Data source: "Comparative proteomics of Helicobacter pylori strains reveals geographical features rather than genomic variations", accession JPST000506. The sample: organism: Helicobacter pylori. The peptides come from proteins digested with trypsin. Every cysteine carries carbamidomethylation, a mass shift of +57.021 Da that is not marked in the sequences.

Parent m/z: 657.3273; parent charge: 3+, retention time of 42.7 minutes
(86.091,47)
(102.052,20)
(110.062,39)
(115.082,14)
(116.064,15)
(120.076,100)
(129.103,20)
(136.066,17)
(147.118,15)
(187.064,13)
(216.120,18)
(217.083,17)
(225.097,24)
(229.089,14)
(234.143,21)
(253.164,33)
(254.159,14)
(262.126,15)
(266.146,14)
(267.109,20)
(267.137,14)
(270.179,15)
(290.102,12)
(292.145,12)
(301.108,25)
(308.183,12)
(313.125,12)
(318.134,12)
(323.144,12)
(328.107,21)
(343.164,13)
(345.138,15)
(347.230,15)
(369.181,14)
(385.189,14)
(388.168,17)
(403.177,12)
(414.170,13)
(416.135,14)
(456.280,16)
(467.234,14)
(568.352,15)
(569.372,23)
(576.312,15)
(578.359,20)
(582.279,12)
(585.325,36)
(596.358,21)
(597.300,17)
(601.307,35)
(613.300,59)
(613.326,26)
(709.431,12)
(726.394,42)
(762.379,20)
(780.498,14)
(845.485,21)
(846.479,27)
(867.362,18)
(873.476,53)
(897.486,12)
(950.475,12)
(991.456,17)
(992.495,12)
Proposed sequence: NNRVEIFFSTDANDLSK 99%
PTMs: none | Bond coverage: 11 of 16 | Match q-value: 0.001 | Protein: Motility protein B (motB, P56427) | Protein positions: 225-241 | Protein's organism: Helicobacter pylori | Observed mass: 1968.960 Da
Peak annotations: y1 (147.118), y2 (234.143), y3 (347.230), y5 (576.312), y7 (762.379), y9 (950.475), b2 (229.089), b3 (385.189), b5 (613.300), b6 (726.394), b7 (873.476), y1-H2O (129.103), b4-NH3 (467.234), NDL internal (343.164)